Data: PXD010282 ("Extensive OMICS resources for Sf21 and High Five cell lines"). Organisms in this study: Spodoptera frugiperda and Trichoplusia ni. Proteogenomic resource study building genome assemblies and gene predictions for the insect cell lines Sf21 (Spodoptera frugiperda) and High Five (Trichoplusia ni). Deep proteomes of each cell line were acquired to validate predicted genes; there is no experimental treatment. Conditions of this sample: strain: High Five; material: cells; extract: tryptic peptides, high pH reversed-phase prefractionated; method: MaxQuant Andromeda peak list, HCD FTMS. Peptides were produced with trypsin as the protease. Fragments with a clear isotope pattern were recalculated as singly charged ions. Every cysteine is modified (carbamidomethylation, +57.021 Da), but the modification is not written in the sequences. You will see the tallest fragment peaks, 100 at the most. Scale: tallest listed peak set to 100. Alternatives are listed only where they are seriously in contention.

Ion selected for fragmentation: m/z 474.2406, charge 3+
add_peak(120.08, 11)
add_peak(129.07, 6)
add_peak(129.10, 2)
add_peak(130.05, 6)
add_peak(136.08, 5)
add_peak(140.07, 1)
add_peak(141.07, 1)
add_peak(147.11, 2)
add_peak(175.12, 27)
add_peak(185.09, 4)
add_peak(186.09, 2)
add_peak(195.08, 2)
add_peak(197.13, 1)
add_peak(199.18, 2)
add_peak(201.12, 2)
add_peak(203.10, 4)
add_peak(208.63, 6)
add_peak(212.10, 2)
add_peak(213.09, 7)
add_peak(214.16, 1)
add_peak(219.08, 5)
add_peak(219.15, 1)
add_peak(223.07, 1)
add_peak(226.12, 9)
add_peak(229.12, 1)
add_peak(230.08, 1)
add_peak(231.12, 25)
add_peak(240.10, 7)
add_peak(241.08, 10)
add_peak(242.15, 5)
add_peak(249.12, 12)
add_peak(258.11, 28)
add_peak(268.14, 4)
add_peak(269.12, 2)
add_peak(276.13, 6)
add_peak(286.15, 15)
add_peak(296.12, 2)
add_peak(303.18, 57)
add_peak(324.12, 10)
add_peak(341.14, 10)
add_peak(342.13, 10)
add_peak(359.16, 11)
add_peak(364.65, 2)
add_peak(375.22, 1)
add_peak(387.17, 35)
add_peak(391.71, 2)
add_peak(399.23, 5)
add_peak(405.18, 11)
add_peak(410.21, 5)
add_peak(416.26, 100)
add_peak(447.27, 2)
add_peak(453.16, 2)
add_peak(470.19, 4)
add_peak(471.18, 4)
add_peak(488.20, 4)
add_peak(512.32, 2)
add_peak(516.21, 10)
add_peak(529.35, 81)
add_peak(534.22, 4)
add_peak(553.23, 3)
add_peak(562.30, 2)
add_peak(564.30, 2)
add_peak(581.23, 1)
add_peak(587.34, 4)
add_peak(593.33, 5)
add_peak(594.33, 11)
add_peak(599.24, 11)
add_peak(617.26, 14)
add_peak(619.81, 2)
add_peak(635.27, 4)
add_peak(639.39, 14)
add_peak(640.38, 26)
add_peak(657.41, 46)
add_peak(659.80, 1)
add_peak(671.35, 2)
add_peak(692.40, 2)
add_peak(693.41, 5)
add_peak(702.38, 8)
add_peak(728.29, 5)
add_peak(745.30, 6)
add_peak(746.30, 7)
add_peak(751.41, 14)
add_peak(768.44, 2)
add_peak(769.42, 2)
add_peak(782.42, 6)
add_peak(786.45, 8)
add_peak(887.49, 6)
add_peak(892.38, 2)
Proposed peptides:
* EFQETEQLIQR (strong)
* EQFETEQLIQR (very weak)
The order of two neighbouring residues is in doubt.
PTMs: none
Chemical formula: C61H97N17O22
Monoisotopic mass: 1419.6994 Da
Mass error: +0.4 ppm
Intensity explained: 68%
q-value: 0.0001
Observed mass: 1419.700 Da
Residues the ladder does not order: E1-Q3
Ion assignments, taking the likeliest candidate: y1+ +R 175.12 | y2+ +Q 303.18 | y3+ +I 416.26 | y3++ 208.63 | y4+ +L 529.35 | y5+ +Q 657.41 | y6+ +E 786.45 | y7+ +T 887.49 | b3+ +EFQ 405.18 | b4+ +E 534.22 | b5+ +T 635.27 | y2-NH3+ 286.15 | y3-NH3+ 399.23 | y4-NH3+ 512.32 | y5-NH3+ 640.38 | y6-H2O+ 768.44 | y6-NH3+ 769.42 | b3-H2O+ 387.17 | b4-H2O+ 516.21 | b5-H2O+ 617.26 | b6-H2O+ 746.30 | a2+ 249.12 | int(QL-CO) 214.16 | int(QE-H2O) 240.10 | int(QL) 242.15 | int(QE) 258.11 | int(FQ) 276.13 | int(QET-H2O) 341.14 | int(QET) 359.16 | immonium F 120.08